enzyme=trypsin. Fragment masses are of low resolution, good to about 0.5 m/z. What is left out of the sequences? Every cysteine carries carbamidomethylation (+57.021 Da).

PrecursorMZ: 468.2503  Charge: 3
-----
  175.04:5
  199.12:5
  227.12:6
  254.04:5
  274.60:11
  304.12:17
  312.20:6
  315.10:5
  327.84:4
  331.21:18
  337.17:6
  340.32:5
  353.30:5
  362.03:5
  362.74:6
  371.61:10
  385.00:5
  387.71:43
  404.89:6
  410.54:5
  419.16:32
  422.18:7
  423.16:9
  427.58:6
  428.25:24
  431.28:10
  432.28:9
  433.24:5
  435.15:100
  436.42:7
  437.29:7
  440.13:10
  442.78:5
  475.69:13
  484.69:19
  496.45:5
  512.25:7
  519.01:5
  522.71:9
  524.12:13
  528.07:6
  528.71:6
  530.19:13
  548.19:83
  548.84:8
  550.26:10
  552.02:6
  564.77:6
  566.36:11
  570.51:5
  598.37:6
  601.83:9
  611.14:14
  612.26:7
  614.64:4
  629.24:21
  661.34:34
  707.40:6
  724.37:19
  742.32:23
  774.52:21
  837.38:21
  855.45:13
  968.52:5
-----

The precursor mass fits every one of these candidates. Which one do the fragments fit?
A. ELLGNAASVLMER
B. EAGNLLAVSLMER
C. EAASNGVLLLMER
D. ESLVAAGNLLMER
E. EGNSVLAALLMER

EAASNGVLLLMER, listed as C.

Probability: 99%
Fragment assignments: 435.15: y3 | 548.19: y4 | 387.71: y6²⁺ | 661.34: y5 | 419.16: b9-H2O²⁺ | 428.25: b9²⁺ or y7-H2O²⁺ | 742.32: b8 | 774.52: y6 | 629.24: b7 | 837.38: b9-H2O | 484.69: b10²⁺ | 724.37: b8-H2O | 331.21: y5²⁺ or a4 | 304.12: y2 | 855.45: b9 | 530.19: b6 | 475.69: b10-H2O²⁺ | 566.36: y10²⁺ | 274.60: y4²⁺ | 550.26: b11²⁺ | 371.61: b8²⁺ | 601.83: y11²⁺ | 522.71: y9²⁺ | 437.29: y7²⁺ | 175.04: y1 | 254.04: b3-H2O | 968.52: b10 | 315.10: b7²⁺